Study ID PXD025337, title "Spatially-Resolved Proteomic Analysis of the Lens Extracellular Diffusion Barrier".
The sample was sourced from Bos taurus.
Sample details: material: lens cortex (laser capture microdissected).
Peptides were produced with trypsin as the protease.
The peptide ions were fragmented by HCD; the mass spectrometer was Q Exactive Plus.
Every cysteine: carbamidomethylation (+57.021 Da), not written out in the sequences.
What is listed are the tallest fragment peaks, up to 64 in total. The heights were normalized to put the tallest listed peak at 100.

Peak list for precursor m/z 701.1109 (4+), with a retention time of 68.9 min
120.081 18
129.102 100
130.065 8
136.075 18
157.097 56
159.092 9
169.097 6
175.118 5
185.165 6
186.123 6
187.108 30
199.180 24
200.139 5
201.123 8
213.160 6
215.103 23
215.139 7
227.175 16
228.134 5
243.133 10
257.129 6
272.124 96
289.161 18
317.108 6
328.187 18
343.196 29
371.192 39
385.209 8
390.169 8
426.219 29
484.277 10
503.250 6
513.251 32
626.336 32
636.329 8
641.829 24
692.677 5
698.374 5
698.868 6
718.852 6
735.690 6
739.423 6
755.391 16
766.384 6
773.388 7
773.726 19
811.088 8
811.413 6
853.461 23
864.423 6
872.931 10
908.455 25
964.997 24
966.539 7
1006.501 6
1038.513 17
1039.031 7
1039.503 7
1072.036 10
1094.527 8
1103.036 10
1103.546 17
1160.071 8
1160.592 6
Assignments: a2 = 129.102, b2 = 157.097, y1 = 175.118, int VI-CO = 185.165, int VD-CO = 187.108, int II-CO = 199.180, int NL-CO = 200.139, int LS = 201.123, int VI = 213.160, int VD = 215.103, int IE-CO = 215.139, int II = 227.175, int NL = 228.134, int IE = 243.133, y5^2+ = 257.129, b3 = 272.124, y3 = 289.161, int DVI = 328.187, a4 = 343.196, b4 = 371.192, int IEM(ox) = 390.169, y4 = 426.219, b5 = 484.277, int IIEM(ox) = 503.250, y5 = 513.251, y6 = 626.336, y19^3+ = 692.677, y20^3+ = 735.690, y7 = 739.423, y14^2+ = 766.384, y21^3+ = 773.388, y22^3+ = 811.088, y8 = 853.461, y16-NH3^2+ = 864.423, y16^2+ = 872.931, y17^2+ = 908.455, y18^2+ = 964.997, y9 = 966.539, y19^2+ = 1038.513, y20-NH3^2+ = 1094.527, y20^2+ = 1103.036, y10 = 1103.546
Proposed peptides: {"GVDVIIEM(ox)LANVNLSNDLNLLSHGGR, carrying a sodium ion in place of a proton (+21.982 Da) at an undetermined site": 0.90}
Protein's organism: Bos taurus | Precursor neutral mass: 2800.414 Da